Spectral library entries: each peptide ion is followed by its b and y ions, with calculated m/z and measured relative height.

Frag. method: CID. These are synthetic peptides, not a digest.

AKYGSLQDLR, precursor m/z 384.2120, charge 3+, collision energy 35
175.12	115	y1
200.14	229	b2
202.12	81	y3²⁺
254.13	38	b5²⁺
266.15	313	y4²⁺
288.20	739	y2
310.67	372	b6²⁺
363.20	102	b3
366.21	468	y6²⁺
374.70	916	b7²⁺
394.72	5	y7²⁺
403.23	692	y3
420.22	47	b4
432.22	601	b8²⁺
476.25	999	y8²⁺
507.26	63	b5
531.29	734	y4
540.30	349	y9²⁺
620.34	244	b6
644.37	3	y5
731.40	4	y6
748.40	8	b7

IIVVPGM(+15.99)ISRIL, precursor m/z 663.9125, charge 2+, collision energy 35
227.18	152	b2
245.19	24	y2
326.24	274	b3
401.29	62	y3
403.23	3	y7²⁺
425.31	231	b4
451.76	198	y8²⁺
488.32	40	y4
501.29	111	y9²⁺
522.36	17	b5
541.82	102	b10²⁺
550.83	107	y10²⁺
579.39	13	b6
598.37	365	b11²⁺
601.40	34	y5
607.37	59	y11²⁺
726.42	23	b7
748.44	9	y6
805.46	25	y7
839.51	32	b8
902.51	999	y8
926.54	36	b9
1001.58	173	y9
1082.64	52	b10
1100.65	130	y10
1195.72	5	b11
1213.73	3	y11

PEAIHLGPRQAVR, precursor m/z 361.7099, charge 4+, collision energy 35
173.12	15	y3²⁺
175.12	89	y1
210.47	1	y5³⁺
227.10	100	b2
237.15	6	y4²⁺
242.82	14	y6³⁺
261.82	13	y7³⁺
274.64	586	b5²⁺
298.14	110	b3
299.52	70	y8³⁺
315.20	12	y5²⁺
324.52	72	b9³⁺
331.19	76	b6²⁺
345.21	429	y9³⁺
345.22	429	y3
363.72	12	y6²⁺
390.88	36	b11³⁺
392.23	913	y7²⁺
406.58	518	y11³⁺
408.22	17	b8²⁺
411.22	189	b4
448.77	999	y8²⁺
449.59	957	y12³⁺
473.28	62	y4
486.27	17	b9²⁺
517.30	287	y9²⁺
548.28	237	b5
550.30	17	b10²⁺
573.85	82	y10²⁺
585.82	21	b11²⁺
609.36	38	y11²⁺
635.36	6	b12²⁺
661.37	4	b6
673.89	1	y12²⁺
718.39	2	b7

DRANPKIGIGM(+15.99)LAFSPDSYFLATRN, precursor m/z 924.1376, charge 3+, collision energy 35
272.14	25	b2
289.16	13	y2
343.17	31	b3
361.20	9	y6²⁺
390.21	47	y3
398.23	13	b7²⁺
457.22	527	b4
461.25	112	y4
483.28	14	b9²⁺
486.25	9	y8²⁺
554.27	62	b5
574.33	106	y5
585.31	31	b11²⁺
592.29	84	y10²⁺
635.81	25	y11²⁺
641.85	38	b12²⁺
677.37	137	b13²⁺
682.36	152	b6
709.34	15	y12²⁺
721.40	179	y6
744.86	19	y13²⁺
750.90	91	b14²⁺
794.42	292	b15²⁺
795.45	299	b7
801.40	63	y14²⁺
842.95	44	b16²⁺
852.47	64	b8
874.92	72	y15²⁺
884.46	89	y7
900.46	265	b17²⁺
903.43	299	y16²⁺
943.98	23	b18²⁺
959.97	17	y17²⁺
965.55	92	b9
971.49	305	y8
988.48	61	y18²⁺
1022.57	44	b10
1025.51	50	b19²⁺
1045.02	120	y19²⁺
1086.52	74	y9
1099.04	42	b20²⁺
1155.58	92	b21²⁺
1157.60	83	y21²⁺
1169.61	30	b11
1183.57	999	y10
1191.10	35	b22²⁺
1214.62	23	y22²⁺
1241.63	46	b23²⁺
1250.14	18	y23²⁺
1270.61	585	y11
1282.69	20	b12
1319.68	13	b24²⁺
1353.73	26	b13
1417.67	433	y12
1488.71	154	y13
1500.80	24	b14
1587.83	25	b15
1601.80	36	y14
1684.88	3	b16
1748.83	5	y15
1799.91	1	b17
1805.85	21	y16
1918.94	1	y17
1975.96	1	y18

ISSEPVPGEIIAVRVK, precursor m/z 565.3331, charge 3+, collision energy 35
201.12	52	b2
246.18	1	y2
251.18	1	y4²⁺
288.16	4	b3
343.24	1	y6²⁺
402.28	3	y3
417.20	68	b4
464.30	1	y8²⁺
492.81	631	y9²⁺
501.35	4	y4
514.25	3	b5
541.34	36	y10²⁺
572.39	3	y5
590.87	13	y11²⁺
613.32	2	b6
639.40	831	y12²⁺
685.47	3	y6
703.92	85	y13²⁺
710.37	2	b7
747.44	999	y14²⁺
774.44	8	b15²⁺
790.95	327	y15²⁺
798.56	2	y7
896.44	2	b9
927.60	1	y8
984.62	1	y9
1009.52	1	b10
1081.67	2	y10
1193.64	1	b12
1277.79	1	y12

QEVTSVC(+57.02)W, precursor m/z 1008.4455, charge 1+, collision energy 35
357.18	229	b3
365.13	684	y2
458.22	162	b4
464.20	167	y3
545.26	248	b5
551.23	104	y4
644.33	999	b6
652.28	662	y5
751.34	528	y6
804.36	579	b7
880.39	27	y7

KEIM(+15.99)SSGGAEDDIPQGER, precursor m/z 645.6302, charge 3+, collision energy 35
245.12	4	y4²⁺
258.14	3	b2
293.65	265	y5²⁺
303.15	1	b5²⁺
304.16	3	y2
350.19	21	y6²⁺
361.18	52	y3
371.23	18	b3
375.18	1	b7²⁺
403.69	2	b8²⁺
407.71	6	y7²⁺
439.21	14	b9²⁺
465.22	14	y8²⁺
489.24	55	y4
503.73	47	b10²⁺
518.26	30	b4
529.74	24	y9²⁺
561.24	67	b11²⁺
565.26	18	y10²⁺
586.29	999	y5
593.77	8	y11²⁺
605.30	18	b5
618.76	290	b12²⁺
622.28	15	y12²⁺
665.80	2	y13²⁺
675.30	681	b13²⁺
692.33	11	b6
699.38	47	y6
709.31	14	y14²⁺
723.82	25	b14²⁺
749.35	13	b7
782.83	7	y15²⁺
787.85	57	b15²⁺
806.37	9	b8
814.41	48	y7
816.36	19	b16²⁺
839.37	3	y16²⁺
877.41	32	b9
880.89	58	b17²⁺
903.89	7	y17²⁺
929.43	48	y8
1006.45	22	b10
1058.47	14	y9
1121.48	6	b11
1186.53	1	y11
1236.50	37	b12
1243.55	1	y12
1349.59	98	b13

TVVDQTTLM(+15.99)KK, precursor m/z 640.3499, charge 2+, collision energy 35
201.12	94	b2
275.21	45	y2
300.19	38	b3
369.21	6	y6²⁺
415.22	90	b4
422.24	65	y3
433.24	79	y7²⁺
490.76	151	y8²⁺
535.33	69	y4
540.29	999	y9²⁺
543.28	17	b5
567.30	12	b10²⁺
589.83	51	y10²⁺
644.33	4	b6
737.42	181	y6
745.37	9	b7
858.46	13	b8
865.48	191	y7
980.51	277	y8
1005.49	23	b9
1079.58	234	y9
1133.59	30	b10
1178.64	1	y10

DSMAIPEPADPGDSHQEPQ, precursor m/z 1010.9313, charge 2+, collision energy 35
334.11	23	b3
373.17	1	y3
405.14	145	b4
497.71	1	y9²⁺
501.23	17	y4
518.23	209	b5
555.23	1	y10²⁺
615.28	5	b6
638.29	5	y5
639.27	58	y12²⁺
725.32	45	y6
744.32	48	b7
752.32	706	y14²⁺
760.82	5	b15²⁺
808.86	154	y15²⁺
824.85	5	b16²⁺
840.35	32	y7
841.38	8	b8
844.38	61	y16²⁺
889.37	15	b17²⁺
897.37	15	y8
909.90	36	y17²⁺
912.41	61	b9
953.42	256	y18²⁺
994.42	467	y9
1027.44	34	b10
1109.45	95	y10
1124.49	3	b11
1180.49	7	y11
1181.51	7	b12
1277.54	309	y12
1296.54	27	b13
1383.57	2	b14
1406.58	15	y13
1503.63	999	y14
1520.63	3	b15
1616.72	15	y15
1648.69	6	b16
1687.76	1	y16
1777.73	93	b17

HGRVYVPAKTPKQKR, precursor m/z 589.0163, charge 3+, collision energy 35
175.12	44	y1
280.19	34	y4²⁺
328.71	69	y5²⁺
356.70	91	b6²⁺
379.24	183	y6²⁺
405.22	137	b7²⁺
431.27	73	y3
440.74	168	b8²⁺
443.29	22	y7²⁺
504.79	283	b9²⁺
527.33	241	y9²⁺
555.31	728	b10²⁺
559.37	70	y4
576.86	414	y10²⁺
613.32	33	b5
656.42	999	y5
658.40	63	y11²⁺
667.89	21	b12²⁺
712.39	491	b6
757.47	335	y6
785.98	9	y13²⁺
795.96	599	b14²⁺
814.49	72	y14²⁺
880.48	210	b8
885.56	12	y7
956.60	15	y8
1008.57	273	b9
1053.65	25	y9
1109.62	23	b10